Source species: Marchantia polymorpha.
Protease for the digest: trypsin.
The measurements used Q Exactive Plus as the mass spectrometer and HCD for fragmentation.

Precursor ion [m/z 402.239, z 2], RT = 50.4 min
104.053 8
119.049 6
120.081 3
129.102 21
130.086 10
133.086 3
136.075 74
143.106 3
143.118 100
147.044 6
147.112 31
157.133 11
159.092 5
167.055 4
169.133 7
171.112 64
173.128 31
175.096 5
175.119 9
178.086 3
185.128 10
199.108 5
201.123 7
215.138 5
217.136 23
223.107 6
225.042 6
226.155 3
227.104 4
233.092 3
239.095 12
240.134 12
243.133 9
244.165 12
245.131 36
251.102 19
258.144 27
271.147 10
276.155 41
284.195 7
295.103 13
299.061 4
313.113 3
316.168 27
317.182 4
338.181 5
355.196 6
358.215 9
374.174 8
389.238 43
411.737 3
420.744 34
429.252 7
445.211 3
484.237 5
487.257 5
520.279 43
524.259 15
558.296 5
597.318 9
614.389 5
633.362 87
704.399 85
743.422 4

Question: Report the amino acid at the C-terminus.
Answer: K = lysine.

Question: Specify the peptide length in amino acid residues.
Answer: It has 7 residues.

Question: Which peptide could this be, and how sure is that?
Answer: VALMIEK
P(correct): 99%

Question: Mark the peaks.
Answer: 104.053 Imm-M | 129.102 y1-H2O | 130.086 y1-NH3 | 143.118 a2 | 147.112 y1 | 157.133 int AL-CO | 171.112 b2 | 185.128 int AL | 215.138 int IE-CO | 217.136 int LM-CO | 243.133 int IE | 245.131 int LM | 258.144 y2-H2O | 276.155 y2 | 284.195 b3 | 316.168 int ALM | 317.182 y5 2+ | 358.215 int LMI | 374.174 int MIE | 389.238 y3 | 429.252 int ALMI | 487.257 int LMIE | 520.279 y4 | 633.362 y5 | 704.399 y6

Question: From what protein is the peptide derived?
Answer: indole-3-glycerol-phosphate synthase (Mp_3g00950, A0AAF6AW30), residues 103 to 109; it is shared, with other genes numbering 1.

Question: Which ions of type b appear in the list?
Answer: b2 and b3.